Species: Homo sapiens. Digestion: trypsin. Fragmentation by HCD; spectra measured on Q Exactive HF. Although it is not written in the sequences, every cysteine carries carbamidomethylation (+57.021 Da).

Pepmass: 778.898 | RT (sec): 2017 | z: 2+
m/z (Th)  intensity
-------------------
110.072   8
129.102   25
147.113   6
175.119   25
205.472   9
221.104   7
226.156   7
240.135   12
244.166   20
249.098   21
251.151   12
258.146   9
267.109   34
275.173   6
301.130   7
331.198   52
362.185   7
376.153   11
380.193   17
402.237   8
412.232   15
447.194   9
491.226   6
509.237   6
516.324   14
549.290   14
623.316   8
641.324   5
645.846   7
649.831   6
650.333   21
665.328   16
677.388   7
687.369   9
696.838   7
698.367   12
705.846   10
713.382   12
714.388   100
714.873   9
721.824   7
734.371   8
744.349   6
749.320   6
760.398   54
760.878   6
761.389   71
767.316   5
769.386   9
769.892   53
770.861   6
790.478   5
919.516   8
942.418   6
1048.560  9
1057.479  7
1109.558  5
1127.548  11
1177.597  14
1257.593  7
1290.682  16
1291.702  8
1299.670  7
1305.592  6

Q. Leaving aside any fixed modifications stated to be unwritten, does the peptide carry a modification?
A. None to report.

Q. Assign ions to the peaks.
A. 147.11 = y1 | 275.17 = y2 | 412.23 = y3 | 549.29 = y4 | 677.39 = y5 | 790.48 = y6 | 919.52 = y7 | 1048.56 = y8 | 1177.60 = y9 | 1290.68 = y10 | 645.85 = y10++ | 267.11 = b2 | 380.19 = b3 | 509.24 = b4 | 767.32 = b6 | 705.85 = b11++ | 129.10 = y1-H2O | 258.15 = y2-NH3 | 249.10 = b2-H2O | 362.19 = b3-H2O | 491.23 = b4-H2O | 749.32 = b6-H2O | 1127.55 = b9-H2O | 696.84 = b11-H2O++ | 769.89 = precursor-H2O++ | 110.07 = Imm-H

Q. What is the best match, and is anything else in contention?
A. EHLEEEIKHHQK
Certainty: 0.99
Alternatives: none in contention

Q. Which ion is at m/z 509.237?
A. The peak at m/z 509.237 comes from b4, that is, the first 4 residues (EHLE), charge 1+.

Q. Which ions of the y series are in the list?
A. y1, y2, y3, y4, y5, y6, y7, y8, y9 and y10.

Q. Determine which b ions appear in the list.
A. b2, b3, b4, b6 and b11.